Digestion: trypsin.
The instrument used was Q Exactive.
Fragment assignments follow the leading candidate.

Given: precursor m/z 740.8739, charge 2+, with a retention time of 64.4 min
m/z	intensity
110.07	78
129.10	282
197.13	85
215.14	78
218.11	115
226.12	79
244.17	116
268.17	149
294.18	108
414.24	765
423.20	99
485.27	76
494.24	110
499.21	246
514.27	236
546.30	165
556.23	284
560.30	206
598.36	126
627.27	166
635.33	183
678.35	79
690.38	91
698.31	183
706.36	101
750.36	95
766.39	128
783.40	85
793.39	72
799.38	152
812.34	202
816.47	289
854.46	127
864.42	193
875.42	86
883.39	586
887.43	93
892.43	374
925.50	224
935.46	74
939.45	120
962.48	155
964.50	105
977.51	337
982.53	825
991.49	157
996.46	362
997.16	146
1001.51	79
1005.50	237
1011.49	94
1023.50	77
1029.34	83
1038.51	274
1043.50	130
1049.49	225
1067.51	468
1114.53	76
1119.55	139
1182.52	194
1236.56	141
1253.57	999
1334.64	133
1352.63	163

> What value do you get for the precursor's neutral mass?
Neutral mass: 1479.733 Da; formula: (m/z − 1.00728) × 2.

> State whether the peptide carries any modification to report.
None.

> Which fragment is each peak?
110.07 = H immonium; 414.24 = b4; 485.27 = b5; 499.21 = y4; 556.23 = y5; 560.30 = b12^2; 598.36 = b6; 627.27 = y6; 698.31 = y7; 812.34 = y8; 854.46 = b9; 883.39 = y9; 925.50 = b10; 982.53 = b11; 996.46 = y10; 1049.49 = y11-18; 1067.51 = y11; 1182.52 = y12; 1236.56 = y13-17; 1253.57 = y13; 1334.64 = y14-18; 1352.63 = y14

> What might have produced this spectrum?
KVADALANAAGHLDD
ID confidence: firm, 99%

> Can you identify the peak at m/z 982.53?
m/z 982.53 represents b11, namely the first 11 residues (KVADALANAAG), charge 1+.